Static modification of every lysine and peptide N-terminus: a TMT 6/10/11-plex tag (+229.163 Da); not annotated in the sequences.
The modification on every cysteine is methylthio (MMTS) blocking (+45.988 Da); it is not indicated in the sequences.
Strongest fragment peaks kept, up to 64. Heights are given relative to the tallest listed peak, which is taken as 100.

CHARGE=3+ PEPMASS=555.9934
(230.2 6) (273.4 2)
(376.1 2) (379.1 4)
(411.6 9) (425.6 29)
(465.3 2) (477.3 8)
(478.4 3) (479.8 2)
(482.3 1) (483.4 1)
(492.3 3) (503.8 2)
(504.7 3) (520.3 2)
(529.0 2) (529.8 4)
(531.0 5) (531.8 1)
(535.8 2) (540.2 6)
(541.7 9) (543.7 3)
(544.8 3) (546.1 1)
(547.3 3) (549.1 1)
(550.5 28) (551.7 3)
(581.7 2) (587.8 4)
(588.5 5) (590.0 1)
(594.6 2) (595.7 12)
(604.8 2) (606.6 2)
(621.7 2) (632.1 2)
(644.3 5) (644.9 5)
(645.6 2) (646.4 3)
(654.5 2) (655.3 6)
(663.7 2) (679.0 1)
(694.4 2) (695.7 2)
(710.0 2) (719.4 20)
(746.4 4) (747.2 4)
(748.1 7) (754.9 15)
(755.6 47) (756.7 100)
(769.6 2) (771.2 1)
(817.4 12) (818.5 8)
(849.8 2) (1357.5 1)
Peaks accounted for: y2 at 477.3, y5 at 817.4, y6++ at 587.8, y7++ at 644.3, b1 at 379.1, b2 at 492.3, b3++ at 425.6, b5++ at 531.0, b6++ at 595.7, y2 M+1 at 478.4
Top hit: CIKPNETK
Confidence in the match: very likely, 95%
Mods: only the fixed ones; Molecular formula: C64[13C]12H131N14[15N]3O19S2; Monoisotopic mass: 1664.9562 Da; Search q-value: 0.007

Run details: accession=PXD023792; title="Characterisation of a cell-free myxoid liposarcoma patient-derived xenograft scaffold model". Organism: Homo sapiens. The sample: material: decellularised tumour scaffold; clinical group: myxoid liposarcoma. The proteins were cleaved with trypsin. Acquisition: CID on Orbitrap Fusion. Fragment masses are of low resolution, good to about 0.5 m/z.